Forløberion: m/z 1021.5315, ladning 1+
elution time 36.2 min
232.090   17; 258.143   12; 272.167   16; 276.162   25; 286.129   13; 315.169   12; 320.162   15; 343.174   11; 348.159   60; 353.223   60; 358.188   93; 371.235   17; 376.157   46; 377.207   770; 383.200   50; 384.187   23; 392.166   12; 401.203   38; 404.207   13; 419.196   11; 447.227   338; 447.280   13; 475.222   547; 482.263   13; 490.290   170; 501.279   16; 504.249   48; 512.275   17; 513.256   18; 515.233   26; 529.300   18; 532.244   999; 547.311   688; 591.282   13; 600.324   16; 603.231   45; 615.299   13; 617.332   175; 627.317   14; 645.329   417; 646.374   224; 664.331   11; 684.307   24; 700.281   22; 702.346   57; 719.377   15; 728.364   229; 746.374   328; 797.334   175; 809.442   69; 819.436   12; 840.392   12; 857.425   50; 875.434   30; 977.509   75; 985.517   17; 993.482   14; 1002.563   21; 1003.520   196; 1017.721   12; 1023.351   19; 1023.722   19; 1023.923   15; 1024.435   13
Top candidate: [-17.0265]-QTYVGITEK
Confidence: 0.99
Mods: cyclisation to pyroglutamate on the N-terminus
Elemental formula: C46H72N10O16
Calculated monoisotopic mass: 1020.5128 Da
Cleavages seen: 7 of 8
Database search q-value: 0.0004
Species: Homo sapiens
Annotated peaks: y2 276.162, y3 377.207, y4 490.290, y5 547.311, y6 646.374, y7 809.442, b3 376.157, b4 475.222, b5 532.244, b6 645.329, b7 746.374, b8 875.434, y2-18 258.143, y5-18 529.300, b6-18 627.317, b7-18 728.364, b8-18 857.425, a3 348.159, a4 447.227, a5 504.249, a6 617.332, p-18 1003.520, GIT internal 272.167, YVG internal 320.162, VGIT internal 371.235, GITE internal 401.203

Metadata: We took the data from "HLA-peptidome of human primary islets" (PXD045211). Taxon: Homo sapiens. Sample details: material: pancreatic islets; clinical group: non-diabetic donor; treatment: none (untreated); extract: HLA class I-bound peptides (W6/32 immunoprecipitation). Data were acquired on peptides that had not been treated with a protease. The peptides were measured on timsTOF SCP.